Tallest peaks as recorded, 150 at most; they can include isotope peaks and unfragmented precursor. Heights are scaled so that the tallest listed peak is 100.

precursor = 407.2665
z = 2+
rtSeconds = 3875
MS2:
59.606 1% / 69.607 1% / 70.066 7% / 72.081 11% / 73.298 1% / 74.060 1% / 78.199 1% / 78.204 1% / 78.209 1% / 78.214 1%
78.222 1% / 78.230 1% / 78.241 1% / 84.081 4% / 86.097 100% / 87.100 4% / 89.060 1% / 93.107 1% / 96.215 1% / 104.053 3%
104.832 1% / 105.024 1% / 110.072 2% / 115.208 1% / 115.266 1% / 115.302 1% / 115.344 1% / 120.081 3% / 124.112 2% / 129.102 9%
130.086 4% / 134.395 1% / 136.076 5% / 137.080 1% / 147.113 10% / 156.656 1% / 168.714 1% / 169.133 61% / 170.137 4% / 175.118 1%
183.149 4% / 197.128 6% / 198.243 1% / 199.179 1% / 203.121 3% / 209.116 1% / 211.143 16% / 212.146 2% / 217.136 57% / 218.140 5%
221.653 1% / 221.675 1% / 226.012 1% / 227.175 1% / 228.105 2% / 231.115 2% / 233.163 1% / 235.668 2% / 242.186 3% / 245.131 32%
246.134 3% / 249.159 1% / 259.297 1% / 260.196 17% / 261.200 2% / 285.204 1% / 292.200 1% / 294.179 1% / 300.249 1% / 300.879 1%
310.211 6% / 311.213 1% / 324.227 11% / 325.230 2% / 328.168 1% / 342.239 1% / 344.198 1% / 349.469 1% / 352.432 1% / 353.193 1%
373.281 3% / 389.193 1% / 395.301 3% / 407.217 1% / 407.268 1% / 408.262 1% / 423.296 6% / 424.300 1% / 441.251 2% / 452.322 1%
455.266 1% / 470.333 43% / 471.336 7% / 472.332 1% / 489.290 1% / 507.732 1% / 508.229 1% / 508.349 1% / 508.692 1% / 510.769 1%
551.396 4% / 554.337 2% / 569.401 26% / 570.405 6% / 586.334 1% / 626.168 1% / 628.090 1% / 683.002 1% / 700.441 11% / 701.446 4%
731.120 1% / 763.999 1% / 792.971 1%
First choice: LMVPLLK
Chance of being right: 99%
Mods: none; Monoisotopic mass: 812.5194 Da; Error: -1.1 ppm; Matched intensity: 88%; Backbone bonds with an ion: 6 of 6; Neutral mass: 812.518 Da; Stretches of unproven order: none
Fragment matches: 147.11 y(1), 260.20 y(2), 373.28 y(3), 470.33 y(4), 235.67 y(4)^2+, 569.40 y(5), 285.20 y(5)^2+, 700.44 y(6), 245.13 b(2), 344.20 b(3), 441.25 b(4), 554.34 b(5), 129.10 y(1)-H2O, 130.09 y(1)-NH3, 242.19 y(2)-H2O, 452.32 y(4)-H2O, 217.14 a(2), 407.27 precursor^2+, 169.13 internal VP-CO, 183.15 internal PL-CO, 197.13 internal VP, 199.18 internal LL-CO, 203.12 internal MV-CO, 211.14 internal PL, 227.18 internal LL, 231.12 internal MV, 310.21 internal VPL, 324.23 internal PLL, 328.17 internal MVP, 423.30 internal VPLL, 70.07 Imm-P, 72.08 Imm-V, 84.08 Imm-K-NH3, 86.10 Imm-L/I, 104.05 Imm-M, 87.10 Imm-L/I isotope, 170.14 internal VP-CO isotope, 212.15 internal PL isotope, 218.14 a(2) isotope, 246.13 b(2) isotope, 261.20 y(2) isotope, 311.21 internal VPL isotope, 325.23 internal PLL isotope, 424.30 internal VPLL isotope, 471.34 y(4) isotope, 570.41 y(5) isotope, 701.45 y(6) isotope

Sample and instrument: The sample derives from Homo sapiens. The sample: strain: HEK293; material: cell lysate; extract: GFP-Trap affinity pull-down. Digest: trypsin. The mass spectrometer used was Q Exactive HF-X, with HCD as the fragmentation method.